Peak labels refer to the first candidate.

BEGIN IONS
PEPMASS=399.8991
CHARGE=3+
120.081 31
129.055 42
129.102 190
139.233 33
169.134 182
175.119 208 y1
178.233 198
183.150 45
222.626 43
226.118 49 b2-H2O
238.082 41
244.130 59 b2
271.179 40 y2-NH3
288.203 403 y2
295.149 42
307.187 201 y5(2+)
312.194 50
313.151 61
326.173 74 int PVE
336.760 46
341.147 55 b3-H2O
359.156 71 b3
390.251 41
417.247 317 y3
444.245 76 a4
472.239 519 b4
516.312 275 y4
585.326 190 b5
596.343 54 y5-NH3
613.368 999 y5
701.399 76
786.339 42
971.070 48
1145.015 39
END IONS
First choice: KN[+0.9840]DILPVEIR (prob. 99%)
PTMs: deamidation on N2
Chemical formula: C53H92N14O17
Bond coverage: 8 of 9
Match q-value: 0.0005
Precursor neutral mass: 1196.675 Da

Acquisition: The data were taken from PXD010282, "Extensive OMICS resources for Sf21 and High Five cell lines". Species in the dataset: Spodoptera frugiperda and Trichoplusia ni. The sample: strain: High Five; material: cells; extract: tryptic peptides, high pH reversed-phase prefractionated; method: MaxQuant Andromeda peak list, HCD FTMS. Enzyme: trypsin. Note that fragments of known charge are reported as if singly charged.